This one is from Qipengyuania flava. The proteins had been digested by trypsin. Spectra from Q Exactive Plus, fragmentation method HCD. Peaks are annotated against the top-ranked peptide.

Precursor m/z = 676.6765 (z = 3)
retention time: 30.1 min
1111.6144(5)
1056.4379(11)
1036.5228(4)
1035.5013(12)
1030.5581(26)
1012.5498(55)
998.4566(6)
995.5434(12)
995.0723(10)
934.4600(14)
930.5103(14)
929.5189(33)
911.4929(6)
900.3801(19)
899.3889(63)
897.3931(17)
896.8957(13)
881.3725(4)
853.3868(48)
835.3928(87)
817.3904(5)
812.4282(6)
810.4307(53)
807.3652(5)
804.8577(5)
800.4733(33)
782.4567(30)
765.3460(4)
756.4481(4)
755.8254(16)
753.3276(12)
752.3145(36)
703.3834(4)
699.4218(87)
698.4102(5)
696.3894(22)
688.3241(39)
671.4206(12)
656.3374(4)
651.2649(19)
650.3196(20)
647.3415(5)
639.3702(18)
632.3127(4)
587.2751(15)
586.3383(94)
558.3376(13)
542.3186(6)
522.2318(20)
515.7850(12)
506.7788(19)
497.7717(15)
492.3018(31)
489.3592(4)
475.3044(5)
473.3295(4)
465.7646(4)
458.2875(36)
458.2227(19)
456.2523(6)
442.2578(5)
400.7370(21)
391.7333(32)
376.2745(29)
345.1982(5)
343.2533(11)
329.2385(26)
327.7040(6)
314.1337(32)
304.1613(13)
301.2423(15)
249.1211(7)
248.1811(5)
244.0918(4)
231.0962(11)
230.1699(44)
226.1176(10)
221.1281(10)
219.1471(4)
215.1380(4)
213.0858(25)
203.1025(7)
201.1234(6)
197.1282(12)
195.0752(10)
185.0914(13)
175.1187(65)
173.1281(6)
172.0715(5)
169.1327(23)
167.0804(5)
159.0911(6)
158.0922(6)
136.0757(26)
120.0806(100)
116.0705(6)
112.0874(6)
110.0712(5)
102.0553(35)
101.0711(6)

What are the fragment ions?
y1 = 175.1187, y2 = 304.1613, y4 = 522.2318, y6 = 752.3145, y7 = 899.3889, y8 = 998.4566, b1 = 343.2533, b3 = 586.3383, b4 = 699.4218, b5 = 800.4733, b6 = 929.5189, b7 = 1030.5581, y1-NH3 = 158.0922, y5-CH4SO = 587.2751, y6-CH4SO = 688.3241, y7-CH4SO = 835.3928, y7-H2O = 881.3725, y8-CH4SO = 934.4600, y9-CH4SO = 1035.5013, b5-H2O = 782.4567, b6-H2O = 911.4929, b7-H2O = 1012.5498, b8-H2O = 1111.6144, a3 = 558.3376, int. TV-CO = 173.1281, int. LT-H2O = 197.1282, int. TV = 201.1234, int. TE-CO = 203.1025, int. TE-H2O = 213.0858, int. LT = 215.1380, int. FT-CO = 221.1281, int. TE = 231.0962, int. DQ = 244.0918, int. FT = 249.1211, int. DQLT = 458.2227, immonium Q = 101.0711, immonium E = 102.0553, immonium R-NH3 = 112.0874, immonium F = 120.0806, tag ion = 230.1699

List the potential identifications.
(tmt)-LDQLTETVFTEAM(ox)ER - very high, 99%

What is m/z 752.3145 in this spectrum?
m/z 752.3145 represents y6, namely the last 6 residues (TEAMER), charge 1+.

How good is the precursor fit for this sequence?
We calculate m/z 676.6767, so the error is -0.4 ppm.

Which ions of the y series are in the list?
y1, y2, y4, y6, y7 and y8.